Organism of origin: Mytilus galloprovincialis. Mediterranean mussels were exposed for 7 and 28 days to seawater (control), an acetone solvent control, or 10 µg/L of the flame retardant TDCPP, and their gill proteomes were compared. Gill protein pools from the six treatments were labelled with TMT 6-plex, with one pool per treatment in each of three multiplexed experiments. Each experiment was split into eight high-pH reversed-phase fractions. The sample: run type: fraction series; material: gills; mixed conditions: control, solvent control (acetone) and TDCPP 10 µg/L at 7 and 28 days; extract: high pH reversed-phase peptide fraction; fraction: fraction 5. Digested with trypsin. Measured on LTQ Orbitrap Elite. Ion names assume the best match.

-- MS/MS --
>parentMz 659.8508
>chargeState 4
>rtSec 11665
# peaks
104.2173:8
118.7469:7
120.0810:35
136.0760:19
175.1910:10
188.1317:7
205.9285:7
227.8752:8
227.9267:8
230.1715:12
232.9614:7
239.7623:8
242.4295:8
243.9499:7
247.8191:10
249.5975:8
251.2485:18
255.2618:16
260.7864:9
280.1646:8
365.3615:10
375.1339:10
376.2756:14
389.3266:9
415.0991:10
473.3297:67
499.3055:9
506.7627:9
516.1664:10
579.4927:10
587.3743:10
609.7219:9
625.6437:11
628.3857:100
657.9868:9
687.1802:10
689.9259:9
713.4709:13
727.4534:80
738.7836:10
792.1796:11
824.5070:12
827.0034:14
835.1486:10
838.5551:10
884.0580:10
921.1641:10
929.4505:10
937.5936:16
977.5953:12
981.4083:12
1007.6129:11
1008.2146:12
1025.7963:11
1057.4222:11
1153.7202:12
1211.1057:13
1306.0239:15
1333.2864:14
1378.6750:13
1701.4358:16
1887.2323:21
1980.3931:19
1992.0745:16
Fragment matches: y1 at 376.2756, y2 at 473.3297, y3 at 587.3743, b4 at 628.3857, b5 at 727.4534, b6 at 824.5070, b7 at 937.5936, imm F at 120.0810, imm Y at 136.0760, whole tag at 230.1715
Best candidate: (tmt)-GLLDVPIC(cam)AVNDDGYFANPK(tmt)
P(correct): 90%
Formula: C113[13C]8H188N26[15N]2O35S
Calculated mass: 2635.3722 Da
Cleavages seen: 7 of 19
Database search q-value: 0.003
Protein match: Protein TBATA (MGAL_10B048686, A0A8B6BVV3)
Position in protein: 73-92
Taxon: Mytilus galloprovincialis
Precursor neutral mass: 2635.374 Da